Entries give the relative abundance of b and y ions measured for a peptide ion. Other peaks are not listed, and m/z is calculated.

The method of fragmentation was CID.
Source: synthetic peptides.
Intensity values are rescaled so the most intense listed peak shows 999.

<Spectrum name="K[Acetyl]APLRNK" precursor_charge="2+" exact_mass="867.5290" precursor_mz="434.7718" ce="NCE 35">
<Mz>147.1128 242.1499 261.1557 304.6976 314.2005 339.2027 349.7190 361.7190 417.2568 452.2867 530.3409 608.3879 627.3937 698.4308 722.4308</Mz>
<I>60 290 20 20 80 60 20 20 290 20 40 50 999 30 60</I>
<label>"y1" "b2" "y2" "b5²⁺" "y5²⁺" "b3" "y6²⁺" "b6²⁺" "y3" "b4" "y4" "b5" "y5" "y6" "b6"</label>
</Spectrum>

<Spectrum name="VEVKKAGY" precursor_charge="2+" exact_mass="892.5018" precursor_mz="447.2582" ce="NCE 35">
<Mz>182.0812 228.6445 229.1183 239.1026 310.1397 328.1867 333.2027 356.7213 397.7240 438.2347 456.2816 566.3297 584.3766 655.4138 665.3981 712.4352 794.4407</Mz>
<I>70 30 480 30 10 50 619 40 220 509 10 300 30 40 999 30 50</I>
<label>"y1" "b4²⁺" "b2" "y2" "y3" "b3" "y6²⁺" "b7²⁺" "y7²⁺" "y4" "b4" "y5" "b5" "b6" "y6" "b7" "y7"</label>
</Spectrum>

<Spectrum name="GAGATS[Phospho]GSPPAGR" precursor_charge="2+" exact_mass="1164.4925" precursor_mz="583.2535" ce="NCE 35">
<Mz>232.1404 257.1244 358.1721 400.2303 455.1949 490.7135 497.2831 519.2242 525.1705 554.7428 641.3365 669.2239 808.3349 909.3826 934.3666</Mz>
<I>50 20 20 60 20 90 669 60 999 50 50 100 50 60 20</I>
<label>"y2" "b4" "b5" "y4" "y9²⁺" "y10²⁺" "y5" "y11²⁺" "b6" "y12²⁺" "y7" "b8" "y8" "y9" "b11"</label>
</Spectrum>

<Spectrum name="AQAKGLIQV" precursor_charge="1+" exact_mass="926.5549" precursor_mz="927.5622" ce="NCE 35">
<Mz>271.1401 399.2350 456.2565 529.3344 569.3406 657.4294 682.4246 728.4665 810.4832</Mz>
<I>20 30 40 10 280 230 999 210 420</I>
<label>"b3" "b4" "b5" "y5" "b6" "y6" "b7" "y7" "b8"</label>
</Spectrum>

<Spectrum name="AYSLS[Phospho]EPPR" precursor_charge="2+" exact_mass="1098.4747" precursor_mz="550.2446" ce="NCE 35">
<Mz>175.1190 235.1077 249.6372 272.1717 322.1397 333.1364 369.2245 389.6784 433.1944 435.2238 498.2671 514.7261 602.2222 665.2654 731.2648 778.3495 828.3175 865.3815 925.3703</Mz>
<I>130 260 30 100 500 40 999 50 480 210 470 210 60 410 140 170 50 759 100</I>
<label>"y1" "b2" "y4²⁺" "y2" "b3" "y5²⁺" "y3" "y6²⁺" "y7²⁺" "b4" "y4" "y8²⁺" "b5" "y5" "b6" "y6" "b7" "y7" "b8"</label>
</Spectrum>

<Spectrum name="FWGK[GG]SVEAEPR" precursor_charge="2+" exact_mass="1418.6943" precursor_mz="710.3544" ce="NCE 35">
<Mz>272.1717 334.1550 391.1765 394.2009 401.2143 472.2514 515.2698 543.7805 574.7722 601.2940 623.2986 633.3143 636.8202 700.3624 720.3464 787.3945 819.4148 948.4574 1019.4945 1029.5323 1086.5538 1148.5371 1245.5898 1272.6332</Mz>
<I>599 280 50 10 190 350 80 490 30 509 10 470 250 749 60 999 260 190 200 150 959 470 10 40</I>
<label>"y2" "b2" "b3" "y7²⁺" "y3" "y4" "y8²⁺" "y9²⁺" "b9²⁺" "y5" "b10²⁺" "b4" "y10²⁺" "y6" "b5" "y7" "b6" "b7" "b8" "y8" "y9" "b9" "b10" "y10"</label>
</Spectrum>